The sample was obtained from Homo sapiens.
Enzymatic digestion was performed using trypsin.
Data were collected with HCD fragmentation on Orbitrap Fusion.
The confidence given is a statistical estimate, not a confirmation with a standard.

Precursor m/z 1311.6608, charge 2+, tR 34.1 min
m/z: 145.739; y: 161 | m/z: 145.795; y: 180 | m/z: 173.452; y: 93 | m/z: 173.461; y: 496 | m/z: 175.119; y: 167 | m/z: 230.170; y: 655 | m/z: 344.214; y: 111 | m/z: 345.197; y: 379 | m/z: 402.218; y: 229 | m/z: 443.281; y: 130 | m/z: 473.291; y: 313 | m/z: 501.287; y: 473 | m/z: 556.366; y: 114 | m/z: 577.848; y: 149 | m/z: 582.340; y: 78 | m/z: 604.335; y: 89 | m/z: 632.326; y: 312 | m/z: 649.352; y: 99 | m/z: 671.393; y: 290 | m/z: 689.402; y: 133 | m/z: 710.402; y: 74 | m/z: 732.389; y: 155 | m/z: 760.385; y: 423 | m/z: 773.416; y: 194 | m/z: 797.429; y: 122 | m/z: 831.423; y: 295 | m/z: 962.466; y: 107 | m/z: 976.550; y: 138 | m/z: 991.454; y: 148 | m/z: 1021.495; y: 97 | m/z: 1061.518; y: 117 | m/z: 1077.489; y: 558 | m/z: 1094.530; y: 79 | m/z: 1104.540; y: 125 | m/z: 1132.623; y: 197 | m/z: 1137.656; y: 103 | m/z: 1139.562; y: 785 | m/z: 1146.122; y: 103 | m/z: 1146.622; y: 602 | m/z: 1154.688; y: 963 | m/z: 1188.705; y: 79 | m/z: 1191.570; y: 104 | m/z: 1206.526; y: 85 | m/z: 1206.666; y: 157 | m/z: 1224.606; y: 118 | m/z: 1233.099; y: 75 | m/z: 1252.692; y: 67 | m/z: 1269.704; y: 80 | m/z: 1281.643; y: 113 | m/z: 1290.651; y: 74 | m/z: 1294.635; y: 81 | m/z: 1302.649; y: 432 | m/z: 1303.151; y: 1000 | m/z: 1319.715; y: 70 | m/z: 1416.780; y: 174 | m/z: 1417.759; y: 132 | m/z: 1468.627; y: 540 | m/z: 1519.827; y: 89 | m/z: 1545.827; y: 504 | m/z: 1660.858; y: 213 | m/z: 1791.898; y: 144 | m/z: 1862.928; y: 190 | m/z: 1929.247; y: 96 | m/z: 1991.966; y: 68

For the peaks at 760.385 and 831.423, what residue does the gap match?
The residue matching the gap of 71.038 is alanine (A), residue mass 71.037.

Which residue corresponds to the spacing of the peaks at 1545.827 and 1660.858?
Gap: 115.031 | Match: aspartate (D) | Residue mass: 115.027

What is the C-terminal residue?
Arginine [R].

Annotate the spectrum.
175.119  y1
230.170  whole tag
345.197  b1
402.218  b2
473.291  a3
501.287  b3
582.340  y4
604.335  a4
632.326  b4
710.402  y5
732.389  a5
760.385  b5
773.416  y10++
797.429  y6
831.423  b6
962.466  b7
1061.518  y15++
1077.489  b8
1094.530  b15++
1137.656  y7-NH3
1139.562  y17++
1154.688  y7
1206.526  b9
1224.606  b17++
1252.692  y8-NH3
1269.704  y8
1302.649  p-H2O++
1303.151  p-NH3++
1416.780  y9
1468.627  b11
1545.827  y10
1660.858  y11
1791.898  y12
1862.928  y13

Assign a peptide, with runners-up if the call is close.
{"(+229.16)-DGVMQAMDEFDK(+229.16)SQFLFR": 0.99}

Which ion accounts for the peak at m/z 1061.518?
The ion y15++ accounts for m/z 1061.518: the last 15 residues (MQAMDEFDKSQFLFR), charge 2+.

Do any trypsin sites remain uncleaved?
1; cleavage was missed after K12.